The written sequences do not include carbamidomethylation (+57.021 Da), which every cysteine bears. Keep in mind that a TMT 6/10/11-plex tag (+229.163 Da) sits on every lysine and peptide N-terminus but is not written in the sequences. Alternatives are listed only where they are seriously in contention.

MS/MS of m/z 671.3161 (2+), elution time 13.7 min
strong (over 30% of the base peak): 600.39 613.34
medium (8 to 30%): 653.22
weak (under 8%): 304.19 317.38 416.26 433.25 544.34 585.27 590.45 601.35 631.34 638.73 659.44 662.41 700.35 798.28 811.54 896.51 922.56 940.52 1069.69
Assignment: SVQPTS[Phospho]EER
ID confidence: medium, 75%
Alternative assignments: SVQPT[Phospho]SEER (very low, 25%)
Too few site-determining ions to place the modification firmly.
Source protein: Septin-9 (SEPTIN9, Q9UHD8); Taxon: Homo sapiens
Interpreted peaks, assuming the first:
* 304.19 = y2
* 433.25 = y3
* 600.39 = y4
* 798.28 = y6
* 416.26 = b2
* 544.34 = b3
* 700.35 = y6-H3PO4
* 811.54 = b6-H3PO4
* 940.52 = b7-H3PO4
* 1069.69 = b8-H3PO4
* 662.41 = prec-H2O²⁺
* 601.35 = y4 isotope

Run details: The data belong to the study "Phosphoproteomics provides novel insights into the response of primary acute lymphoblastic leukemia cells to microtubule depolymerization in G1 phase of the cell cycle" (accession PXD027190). Source organism: Homo sapiens. Sample details: strain: ALL-5 primary acute lymphoblastic leukemia cells; material: cells (G1 phase, elutriated); health: acute lymphoblastic leukemia; medium: Iscove's Modified Dulbecco's Medium with supplements; extract: phosphopeptide enriched (TiO2 and Fe-NTA). The peptides come from proteins digested with trypsin. Analysis was carried out on Orbitrap Fusion Lumos. The fragment scans are low resolution (about ±0.5 m/z).